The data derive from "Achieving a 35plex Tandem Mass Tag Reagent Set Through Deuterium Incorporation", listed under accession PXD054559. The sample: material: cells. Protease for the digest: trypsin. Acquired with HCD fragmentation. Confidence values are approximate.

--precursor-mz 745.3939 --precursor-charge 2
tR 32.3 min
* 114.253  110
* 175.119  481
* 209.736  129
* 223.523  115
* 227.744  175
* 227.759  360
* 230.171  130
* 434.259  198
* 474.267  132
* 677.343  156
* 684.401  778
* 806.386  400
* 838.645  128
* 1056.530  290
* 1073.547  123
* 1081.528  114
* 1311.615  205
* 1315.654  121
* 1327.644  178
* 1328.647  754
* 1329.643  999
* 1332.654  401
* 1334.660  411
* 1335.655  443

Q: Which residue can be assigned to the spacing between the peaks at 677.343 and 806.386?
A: Difference 129.043, in line with glutamate (E) (residue mass 129.043).

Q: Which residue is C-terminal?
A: Arginine, symbol R.

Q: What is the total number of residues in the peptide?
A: The peptide is 11 residues long.

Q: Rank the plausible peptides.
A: (tmtpro)-EGGEEPLGIER, probability 99%

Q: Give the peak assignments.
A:
175.119 y1
434.259 b1
474.267 y4
677.343 b4
684.401 y6
806.386 b5
1056.530 y10
1073.547 b8

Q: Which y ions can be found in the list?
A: y1, y4, y6 and y10.

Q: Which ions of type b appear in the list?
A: b1, b4, b5 and b8.